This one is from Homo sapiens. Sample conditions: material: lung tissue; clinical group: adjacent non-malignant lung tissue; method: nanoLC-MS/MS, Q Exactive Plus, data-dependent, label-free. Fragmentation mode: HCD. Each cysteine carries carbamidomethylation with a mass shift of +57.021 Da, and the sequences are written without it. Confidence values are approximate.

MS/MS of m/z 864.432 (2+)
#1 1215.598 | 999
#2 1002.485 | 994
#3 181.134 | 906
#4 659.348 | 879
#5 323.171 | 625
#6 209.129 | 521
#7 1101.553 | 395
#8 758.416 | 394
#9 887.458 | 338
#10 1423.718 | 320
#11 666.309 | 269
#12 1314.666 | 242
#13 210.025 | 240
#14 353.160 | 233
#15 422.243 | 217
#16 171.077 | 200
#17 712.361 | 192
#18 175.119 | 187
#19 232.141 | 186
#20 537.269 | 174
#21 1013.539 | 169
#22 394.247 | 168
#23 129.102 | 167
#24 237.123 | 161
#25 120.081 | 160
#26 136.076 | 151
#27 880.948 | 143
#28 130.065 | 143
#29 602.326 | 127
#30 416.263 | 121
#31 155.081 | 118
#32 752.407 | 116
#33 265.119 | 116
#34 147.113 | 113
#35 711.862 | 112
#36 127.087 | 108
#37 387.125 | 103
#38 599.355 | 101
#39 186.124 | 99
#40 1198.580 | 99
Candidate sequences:
#1 (ac)-WGKVNVDEVGGEALGR [0.90]
Modifications: acetylation on the N-terminus; Chemical formula: C75H118N22O25; Monoisotopic mass: 1726.8638 Da; Share of listed intensity explained: 46%; Organism: Homo sapiens; Observed mass: 1726.849 Da
Annotation:
y1 +R 175.119
y2 +G 232.141
y4 +AL 416.263
y6 +GE 602.326
y7 +G 659.348
y8 +V 758.416
y9 +E 887.458
y10 +D 1002.485
y11 +V 1101.553
y12 +N 1215.598
y13 +V 1314.666
y12-NH3 1198.580
GK internal 186.124